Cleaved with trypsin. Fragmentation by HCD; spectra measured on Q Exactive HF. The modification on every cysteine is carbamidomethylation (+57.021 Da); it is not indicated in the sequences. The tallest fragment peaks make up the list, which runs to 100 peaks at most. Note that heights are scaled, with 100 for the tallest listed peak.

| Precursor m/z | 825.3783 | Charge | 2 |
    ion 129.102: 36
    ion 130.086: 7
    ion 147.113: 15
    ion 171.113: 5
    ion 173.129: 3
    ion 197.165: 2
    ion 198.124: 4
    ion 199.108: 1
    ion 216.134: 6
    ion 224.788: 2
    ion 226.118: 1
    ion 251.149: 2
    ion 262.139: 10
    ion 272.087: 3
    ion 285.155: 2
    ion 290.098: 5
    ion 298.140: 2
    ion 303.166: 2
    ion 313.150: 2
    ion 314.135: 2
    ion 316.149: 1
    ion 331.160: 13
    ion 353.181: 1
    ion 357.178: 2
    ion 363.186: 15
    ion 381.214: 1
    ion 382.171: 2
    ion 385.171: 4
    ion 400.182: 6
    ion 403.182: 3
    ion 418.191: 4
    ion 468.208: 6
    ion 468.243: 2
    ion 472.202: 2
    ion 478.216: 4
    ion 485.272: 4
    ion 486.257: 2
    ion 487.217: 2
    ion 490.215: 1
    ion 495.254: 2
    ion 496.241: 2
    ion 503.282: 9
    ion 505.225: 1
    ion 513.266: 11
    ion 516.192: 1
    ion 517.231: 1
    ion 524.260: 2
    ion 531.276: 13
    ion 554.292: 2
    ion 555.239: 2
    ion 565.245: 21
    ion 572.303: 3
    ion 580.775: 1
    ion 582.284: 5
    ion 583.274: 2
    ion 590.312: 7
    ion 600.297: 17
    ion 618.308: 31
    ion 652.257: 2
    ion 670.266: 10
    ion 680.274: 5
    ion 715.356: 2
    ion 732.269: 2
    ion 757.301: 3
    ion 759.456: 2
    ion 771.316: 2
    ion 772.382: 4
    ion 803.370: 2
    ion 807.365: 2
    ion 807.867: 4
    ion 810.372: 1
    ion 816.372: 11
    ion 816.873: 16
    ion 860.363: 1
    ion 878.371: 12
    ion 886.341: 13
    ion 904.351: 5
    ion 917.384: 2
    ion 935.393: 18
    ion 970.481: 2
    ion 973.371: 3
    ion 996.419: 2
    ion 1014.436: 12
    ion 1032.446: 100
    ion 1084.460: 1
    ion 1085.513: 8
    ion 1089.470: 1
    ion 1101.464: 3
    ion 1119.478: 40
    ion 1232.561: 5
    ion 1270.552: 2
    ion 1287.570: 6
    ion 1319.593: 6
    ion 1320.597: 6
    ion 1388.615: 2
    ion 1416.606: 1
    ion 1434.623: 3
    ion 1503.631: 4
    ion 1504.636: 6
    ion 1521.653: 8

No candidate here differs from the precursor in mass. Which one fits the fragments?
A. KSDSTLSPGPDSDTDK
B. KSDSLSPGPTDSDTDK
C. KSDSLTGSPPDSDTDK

(B)

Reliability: almost certain
Ions assigned:
129.102: y1-H2O
130.086: y1-NH3
147.113: y1
198.124: b2-H2O
199.108: b2-NH3
216.134: b2
262.139: y2
272.087: SDS-H2O internal
290.098: SDS internal
298.140: DSL-H2O internal
303.166: a3
313.150: b3-H2O
314.135: b3-NH3
316.149: DSL internal
331.160: b3
353.181: PGPT internal
363.186: y3
400.182: b4-H2O
403.182: SDSL internal
418.191: b4
468.208: PGPTD internal
478.216: y4
503.282: a5
513.266: b5-H2O
516.192: PTDSD internal
531.276: b5
555.239: PGPTDS internal
565.245: y5
590.312: a6
600.297: b6-H2O
618.308: b6
680.274: y6
715.356: b7
772.382: b8
816.372: prec-H2O²⁺
816.873: prec-H2O²⁺ isotope
860.363: y8-H2O
878.371: y8
917.384: y9-H2O
935.393: y9
970.481: b10
1014.436: y10-H2O
1032.446: y10
1085.513: b11
1101.464: y11-H2O
1119.478: y11
1232.561: y12
1270.552: b13-NH3
1287.570: b13
1319.593: y13
1320.597: y13 isotope
1388.615: b14
1416.606: y14-H2O
1434.623: y14
1503.631: b15
1504.636: y15-NH3
1521.653: y15